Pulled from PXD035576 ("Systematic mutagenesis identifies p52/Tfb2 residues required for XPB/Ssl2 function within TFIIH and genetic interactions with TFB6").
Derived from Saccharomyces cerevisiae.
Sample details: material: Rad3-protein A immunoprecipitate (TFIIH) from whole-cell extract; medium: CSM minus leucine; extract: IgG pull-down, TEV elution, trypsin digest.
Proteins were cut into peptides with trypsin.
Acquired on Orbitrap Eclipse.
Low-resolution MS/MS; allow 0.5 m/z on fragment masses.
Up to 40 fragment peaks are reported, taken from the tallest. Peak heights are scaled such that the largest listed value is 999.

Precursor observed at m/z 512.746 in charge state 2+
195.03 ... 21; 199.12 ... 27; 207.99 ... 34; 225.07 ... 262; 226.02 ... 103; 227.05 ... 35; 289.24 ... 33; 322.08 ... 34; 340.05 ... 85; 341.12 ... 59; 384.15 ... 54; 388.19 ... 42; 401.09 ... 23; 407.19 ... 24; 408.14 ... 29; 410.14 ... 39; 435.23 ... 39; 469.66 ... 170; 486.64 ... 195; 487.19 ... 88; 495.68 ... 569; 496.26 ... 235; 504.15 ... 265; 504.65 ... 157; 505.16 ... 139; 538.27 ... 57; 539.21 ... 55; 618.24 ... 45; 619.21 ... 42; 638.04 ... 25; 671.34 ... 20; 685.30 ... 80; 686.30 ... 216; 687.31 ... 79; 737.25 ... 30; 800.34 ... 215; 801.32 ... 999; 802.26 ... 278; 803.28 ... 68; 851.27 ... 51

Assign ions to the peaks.
y4 538.27
y5 685.30
y6 800.34
y7²⁺ 469.66
b2 225.07
b3 340.05
b4 487.19
b6 737.25
b2-NH3 207.99
b3-H2O 322.08

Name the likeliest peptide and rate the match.
#1 SHDFSYLR: very high, 99%

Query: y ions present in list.
y4, y5, y6 and y7.

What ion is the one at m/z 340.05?
mz=340.05; ion=b3; description=the first 3 residues (SHD), charge 1+